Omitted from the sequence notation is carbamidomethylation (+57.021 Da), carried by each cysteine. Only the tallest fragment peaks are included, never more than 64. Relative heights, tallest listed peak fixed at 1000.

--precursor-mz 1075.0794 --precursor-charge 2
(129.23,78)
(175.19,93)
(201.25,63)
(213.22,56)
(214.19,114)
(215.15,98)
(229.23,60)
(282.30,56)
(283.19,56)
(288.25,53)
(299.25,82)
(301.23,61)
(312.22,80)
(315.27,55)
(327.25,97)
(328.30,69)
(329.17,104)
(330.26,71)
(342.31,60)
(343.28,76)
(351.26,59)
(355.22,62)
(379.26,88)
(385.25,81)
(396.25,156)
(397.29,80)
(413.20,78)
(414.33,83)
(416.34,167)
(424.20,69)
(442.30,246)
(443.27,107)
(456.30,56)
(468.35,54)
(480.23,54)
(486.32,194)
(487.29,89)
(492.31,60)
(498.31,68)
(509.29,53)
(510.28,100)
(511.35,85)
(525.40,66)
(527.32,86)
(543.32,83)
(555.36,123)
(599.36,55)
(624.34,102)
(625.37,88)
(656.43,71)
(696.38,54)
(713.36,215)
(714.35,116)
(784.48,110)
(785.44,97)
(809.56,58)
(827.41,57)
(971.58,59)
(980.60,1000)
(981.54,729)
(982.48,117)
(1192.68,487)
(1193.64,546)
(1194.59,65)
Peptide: GGVIDITTSIPDPVAPAEGIAR
Match confidence: very high, 99%
Monoisotopic mass: 2148.1426 Da
Explained intensity: 52%
Bond coverage: 11 of 21
Stretches of unproven order: G1-V3, T8-I10, P11-D12, P13-V14, P16-E18, G19-A21
Annotated peaks: y1 = 175.19 | b3 = 214.19 | y2-17 = 229.23 | a4 = 299.25 | b4 = 327.25 | y3-17 = 342.31 | a5 = 414.33 | y4 = 416.34 | b5-18 = 424.20 | b5 = 442.30 | a6 or y5-18 = 527.32 | b6 = 555.36 | y6-17 = 599.36 | b7 = 656.43 | y7-17 = 696.38 | y7 = 713.36 | y7+i = 714.35 | y8 = 784.48 | y10 = 980.60 | y10+i = 981.54 | y12 = 1192.68

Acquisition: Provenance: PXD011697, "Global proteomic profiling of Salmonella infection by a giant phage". The sample comes from Salmonella phage SPN3US. Sample details: material: cells; medium: M9CA medium with glucose. The proteins were cleaved with trypsin. For these measurements the instrument was Orbitrap Fusion Lumos. Fragments were measured at unit resolution, so match them within 0.5 m/z.